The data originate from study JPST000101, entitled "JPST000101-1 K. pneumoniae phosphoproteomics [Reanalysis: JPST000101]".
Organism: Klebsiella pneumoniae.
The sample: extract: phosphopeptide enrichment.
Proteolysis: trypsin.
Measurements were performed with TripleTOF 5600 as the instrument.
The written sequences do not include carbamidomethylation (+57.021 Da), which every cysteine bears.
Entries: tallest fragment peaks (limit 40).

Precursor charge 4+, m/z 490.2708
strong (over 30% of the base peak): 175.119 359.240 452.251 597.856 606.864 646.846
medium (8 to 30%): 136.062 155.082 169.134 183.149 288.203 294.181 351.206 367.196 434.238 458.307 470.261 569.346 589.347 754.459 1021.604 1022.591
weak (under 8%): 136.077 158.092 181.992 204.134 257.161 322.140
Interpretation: GPLTTPVGGGIRS(+79.97)LNVALR
Est. probability: 99%
Molecular formula: C82H145N26O27P
Calculated mass: 1957.0510 Da
Error: +1.6 ppm
Intensity explained: 63%
Bonds covered: 7 of 18
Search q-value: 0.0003
Precursor neutral mass: 1957.054 Da
Order not shown by the fragments: G1-P2, L3-T5, P6-V7, G8-N15
Fragment ions: b2 at 155.082 | y1-17 at 158.092 | y1 at 175.119 | y2 at 288.203 | b4-18 at 351.206 | y3 at 359.240 | b5-18 at 452.251 | y4 at 458.307 | b5 at 470.261 | y11-98^2+ at 569.346 | y12-98^2+ at 597.856 | y12^2+ at 646.846 | y7-98 at 754.459